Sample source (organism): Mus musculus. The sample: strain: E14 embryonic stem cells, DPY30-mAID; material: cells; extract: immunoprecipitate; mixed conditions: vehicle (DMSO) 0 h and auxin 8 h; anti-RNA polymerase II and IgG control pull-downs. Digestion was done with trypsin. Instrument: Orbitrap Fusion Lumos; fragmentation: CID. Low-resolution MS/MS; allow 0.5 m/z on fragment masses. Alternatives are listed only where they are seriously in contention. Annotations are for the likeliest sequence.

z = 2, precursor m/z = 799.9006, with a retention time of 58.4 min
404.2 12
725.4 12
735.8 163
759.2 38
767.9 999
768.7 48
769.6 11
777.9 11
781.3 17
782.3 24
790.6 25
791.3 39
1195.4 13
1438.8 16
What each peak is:
ion	m/z
b1	404.2
Match: [+304.2071]-VENM[+15.9949]QQNM[+15.9949]IR
How sure: low
Measured neutral mass: 1597.787 Da